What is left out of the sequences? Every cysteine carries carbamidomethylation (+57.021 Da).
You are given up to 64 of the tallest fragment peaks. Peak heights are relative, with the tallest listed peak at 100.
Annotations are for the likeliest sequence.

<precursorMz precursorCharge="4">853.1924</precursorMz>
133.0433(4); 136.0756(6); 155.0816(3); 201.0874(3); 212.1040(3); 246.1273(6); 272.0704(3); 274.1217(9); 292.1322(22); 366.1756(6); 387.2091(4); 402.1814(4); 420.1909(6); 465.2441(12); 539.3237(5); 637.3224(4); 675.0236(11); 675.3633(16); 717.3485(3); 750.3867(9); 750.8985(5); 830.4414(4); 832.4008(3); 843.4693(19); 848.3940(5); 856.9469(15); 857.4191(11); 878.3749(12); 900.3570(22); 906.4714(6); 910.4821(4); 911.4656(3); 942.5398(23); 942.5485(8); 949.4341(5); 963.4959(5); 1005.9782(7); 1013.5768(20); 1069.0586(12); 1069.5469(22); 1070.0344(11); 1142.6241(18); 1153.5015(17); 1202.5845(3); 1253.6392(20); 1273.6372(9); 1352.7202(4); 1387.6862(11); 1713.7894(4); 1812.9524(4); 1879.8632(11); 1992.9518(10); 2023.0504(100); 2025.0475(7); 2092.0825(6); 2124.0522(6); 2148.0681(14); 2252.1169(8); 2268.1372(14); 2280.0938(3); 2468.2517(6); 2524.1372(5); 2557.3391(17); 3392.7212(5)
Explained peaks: 1253.64 y12, 1352.72 y13 +V, 750.39 y14++ +F, 856.95 y16++ +NV, 963.50 y18++ +NV, 2023.05 y19 +P, 675.02 y19+++, 1069.06 y20++ +N, 2268.14 y21 +M, 2468.25 y23 +AE, 366.18 b3 +DLH, 465.24 b4 +V, 843.47 b8, 942.54 b9 +V, 1013.58 b10 +A, 1142.62 b11 +E, 1273.64 b12 +M, 637.32 b12++, 1387.69 b13 +N, 906.47 b17++, 155.08 internal GP, 201.09 internal AE, 212.10 internal NP, 675.36 y19+++ isotope
Sequence: DLHVPIPAVAEMNPNVNVFVPPRDGFSGPAPR (90%)
Elemental formula: C154H237N43O43S | Monoisotopic mass: 3408.7401 Da | Mass error: +0.1 ppm | Cleavages seen: 14 of 31

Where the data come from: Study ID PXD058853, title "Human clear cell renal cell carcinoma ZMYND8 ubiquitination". Material from Homo sapiens was analysed. Recorded for this sample: strain: HEK293T; material: cell lysate immunoprecipitate; genotype: overexpression of tagged ZMYND8, ubiquitin and SPOP. Peptides were generated by digestion with trypsin. MS instrument: LTQ Orbitrap Elite. Processing: isotope clusters collapsed and converted to charge 1; other peaks left as measured.